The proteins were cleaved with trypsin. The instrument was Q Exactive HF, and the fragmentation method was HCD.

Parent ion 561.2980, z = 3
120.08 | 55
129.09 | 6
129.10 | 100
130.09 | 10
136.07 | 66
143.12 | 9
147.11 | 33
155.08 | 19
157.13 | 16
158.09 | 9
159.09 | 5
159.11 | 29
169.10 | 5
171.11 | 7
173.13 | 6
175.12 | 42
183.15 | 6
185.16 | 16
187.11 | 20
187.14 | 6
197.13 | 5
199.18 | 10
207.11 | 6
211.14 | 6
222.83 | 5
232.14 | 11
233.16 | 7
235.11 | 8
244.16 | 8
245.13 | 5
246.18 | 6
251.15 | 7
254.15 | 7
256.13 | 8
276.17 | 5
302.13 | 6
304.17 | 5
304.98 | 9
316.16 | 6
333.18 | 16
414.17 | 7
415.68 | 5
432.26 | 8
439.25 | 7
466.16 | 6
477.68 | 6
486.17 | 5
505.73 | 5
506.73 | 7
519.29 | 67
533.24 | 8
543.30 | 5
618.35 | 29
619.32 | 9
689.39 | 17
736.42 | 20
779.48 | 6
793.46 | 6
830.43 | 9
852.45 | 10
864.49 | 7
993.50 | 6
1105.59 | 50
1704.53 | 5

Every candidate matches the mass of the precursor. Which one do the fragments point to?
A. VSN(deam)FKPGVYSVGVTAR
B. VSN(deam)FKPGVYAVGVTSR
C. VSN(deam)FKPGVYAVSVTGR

C fits best.

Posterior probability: 98%
Fragment annotation:
120.08,imm. F
136.07,imm. Y
143.12,int(AV-CO)
155.08,int(PG)
158.09,y1-NH3
159.11,a2
169.10,b2-H2O
171.11,int(AV)
175.12,y1
187.11,b2
207.11,int(YA-CO)
232.14,y2
235.11,int(YA)
254.15,int(PGV)
276.17,int(FK)
302.13,b3
316.16,y3-NH3
333.18,y3
432.26,y4
519.29,y5
618.35,y6
689.39,y7
830.43,b8
852.45,y8
993.50,b9
1105.59,y11